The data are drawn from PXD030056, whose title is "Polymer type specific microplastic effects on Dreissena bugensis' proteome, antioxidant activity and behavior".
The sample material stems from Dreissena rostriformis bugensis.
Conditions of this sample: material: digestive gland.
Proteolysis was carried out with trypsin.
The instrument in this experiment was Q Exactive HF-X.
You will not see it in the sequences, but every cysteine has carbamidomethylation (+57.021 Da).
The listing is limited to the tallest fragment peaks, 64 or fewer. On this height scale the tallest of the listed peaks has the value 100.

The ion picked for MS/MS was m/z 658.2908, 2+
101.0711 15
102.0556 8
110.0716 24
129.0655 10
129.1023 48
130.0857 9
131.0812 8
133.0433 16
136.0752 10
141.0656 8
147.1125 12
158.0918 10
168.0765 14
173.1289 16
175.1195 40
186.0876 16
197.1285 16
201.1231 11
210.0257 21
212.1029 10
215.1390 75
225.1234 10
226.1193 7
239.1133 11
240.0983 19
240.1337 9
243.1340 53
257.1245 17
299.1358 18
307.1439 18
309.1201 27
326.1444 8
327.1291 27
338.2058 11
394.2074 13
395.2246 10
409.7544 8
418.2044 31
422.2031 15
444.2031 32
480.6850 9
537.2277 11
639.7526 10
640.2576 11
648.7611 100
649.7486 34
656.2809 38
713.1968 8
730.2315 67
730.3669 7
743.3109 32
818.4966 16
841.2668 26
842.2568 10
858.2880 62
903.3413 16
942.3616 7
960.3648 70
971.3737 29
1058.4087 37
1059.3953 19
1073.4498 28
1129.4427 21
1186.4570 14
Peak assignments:
147.1125 y1
307.1439 y2
444.2031 y3
656.2809 y5
743.3109 y6
903.3413 y7
960.3648 y8
480.6850 y8(2+)
1073.4498 y9
537.2277 y9(2+)
243.1340 b2
129.1023 y1-18
130.0857 y1-17
942.3616 y8-18
225.1234 b2-18
338.2058 b3-18
395.2246 b4-18
102.0556 a1
215.1390 a2
110.0716 Imm-H
133.0433 Imm-C(cam)
Best hit: ELLGCSPDHCK, near certain, 99%
Precursor mass error: -2.0 ppm; Backbone bonds with an ion: 8 of 10; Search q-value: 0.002; Observed mass: 1314.567 Da